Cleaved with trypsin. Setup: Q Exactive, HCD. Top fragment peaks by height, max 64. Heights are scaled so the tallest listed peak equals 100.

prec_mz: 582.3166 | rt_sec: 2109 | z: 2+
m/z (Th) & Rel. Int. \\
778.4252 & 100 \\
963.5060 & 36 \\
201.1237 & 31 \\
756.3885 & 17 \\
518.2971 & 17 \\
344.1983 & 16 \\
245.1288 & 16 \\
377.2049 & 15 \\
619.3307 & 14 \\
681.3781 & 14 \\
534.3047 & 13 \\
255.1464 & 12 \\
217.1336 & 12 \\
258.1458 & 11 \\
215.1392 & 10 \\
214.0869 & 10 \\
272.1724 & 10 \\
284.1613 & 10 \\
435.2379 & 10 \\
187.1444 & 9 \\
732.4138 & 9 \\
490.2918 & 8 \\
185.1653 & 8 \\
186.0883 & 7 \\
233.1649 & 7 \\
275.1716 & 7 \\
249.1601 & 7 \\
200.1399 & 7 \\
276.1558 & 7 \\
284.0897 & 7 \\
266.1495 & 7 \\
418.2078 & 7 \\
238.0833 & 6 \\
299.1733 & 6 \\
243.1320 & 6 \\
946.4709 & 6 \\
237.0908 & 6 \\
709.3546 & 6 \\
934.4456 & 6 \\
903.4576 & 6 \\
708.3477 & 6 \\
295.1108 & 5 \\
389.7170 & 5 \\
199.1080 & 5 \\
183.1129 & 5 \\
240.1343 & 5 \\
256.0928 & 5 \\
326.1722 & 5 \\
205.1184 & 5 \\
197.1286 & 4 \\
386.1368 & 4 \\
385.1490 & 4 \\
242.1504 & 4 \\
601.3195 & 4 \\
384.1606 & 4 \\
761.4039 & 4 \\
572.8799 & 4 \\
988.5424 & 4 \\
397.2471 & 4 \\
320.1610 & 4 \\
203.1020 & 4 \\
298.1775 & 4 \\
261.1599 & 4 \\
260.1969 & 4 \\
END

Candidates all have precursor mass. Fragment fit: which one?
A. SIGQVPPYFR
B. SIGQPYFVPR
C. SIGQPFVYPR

Choose C, SIGQPFVYPR.

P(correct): 99%
Peak assignments:
183.1129,b2-18
186.0883,internal GQ
201.1237,b2
217.1336,internal PF-28
240.1343,b3-18
245.1288,internal PF
255.1464,y2-17
258.1458,b3
272.1724,y2
299.1733,internal IGQ
344.1983,internal PFV
389.7170,y6(2+)
418.2078,y3-17
435.2379,y3
534.3047,y4
681.3781,y5
761.4039,y6-17
778.4252,y6
963.5060,y8